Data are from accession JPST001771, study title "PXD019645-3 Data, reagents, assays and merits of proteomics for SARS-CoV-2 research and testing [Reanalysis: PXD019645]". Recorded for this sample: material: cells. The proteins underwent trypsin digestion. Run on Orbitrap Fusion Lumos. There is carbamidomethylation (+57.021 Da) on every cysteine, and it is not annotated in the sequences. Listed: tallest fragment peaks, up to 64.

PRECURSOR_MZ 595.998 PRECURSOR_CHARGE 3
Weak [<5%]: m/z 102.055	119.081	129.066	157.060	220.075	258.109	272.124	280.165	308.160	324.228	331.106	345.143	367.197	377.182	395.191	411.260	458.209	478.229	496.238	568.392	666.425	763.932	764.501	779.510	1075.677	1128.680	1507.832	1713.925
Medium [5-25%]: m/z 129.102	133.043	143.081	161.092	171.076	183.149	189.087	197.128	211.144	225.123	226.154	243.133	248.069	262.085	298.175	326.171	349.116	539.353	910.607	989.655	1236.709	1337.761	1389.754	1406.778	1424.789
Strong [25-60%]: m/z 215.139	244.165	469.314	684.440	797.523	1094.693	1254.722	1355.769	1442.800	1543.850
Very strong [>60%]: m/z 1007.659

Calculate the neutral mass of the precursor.
1784.972 Da, where the mass equals 3 times (m/z − 1.00728).

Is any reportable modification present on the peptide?
None.

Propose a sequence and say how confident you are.
ELTSTCSPIISKPKPK
How sure: 99%

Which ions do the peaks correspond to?
| m/z | ion |
|---|---|
| 1007.659 | y9 |
| 215.139 | a2 |
| 1094.693 | y10 |
| 1254.722 | y11 |
| 797.523 | y7 |
| 684.440 | y6 |
| 1442.800 | y13 |
| 1543.850 | y14 |
| 1355.769 | y12 |
| 469.314 | y4 |
| 244.165 | y2 |
| 326.171 | b3-H2O |
| 226.154 | y2-H2O |
| 243.133 | b2 |
| 910.607 | y8 |
| 129.102 | y1-H2O |
| 225.123 | b2-H2O |
| 171.076 | int. TS-H2O |
| 161.092 | int. TS-CO |
| 539.353 | int. PIISK |
| 189.087 | int. TS |
| 1337.761 | y12-H2O |
| 1236.709 | y11-H2O |
| 183.149 | int. PI-CO |
| 133.043 | imm(C(cam)) |
| 1424.789 | y13-H2O |
| 349.116 | int. STC |
| 989.655 | y9-H2O |
| 298.175 | int. SPI |
| 262.085 | int. TC |
| 211.144 | int. PI |
| 248.069 | int. CS |
| 220.075 | int. CS-CO |
| 411.260 | int. SPII |
| 331.106 | int. STC-H2O |
| 324.228 | int. PII |
| 458.209 | int. CSPI |
| 102.055 | a1 |
| 280.165 | int. SPI-H2O |
| 666.425 | y6-H2O |
| 779.510 | y7-H2O |

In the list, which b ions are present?
b2.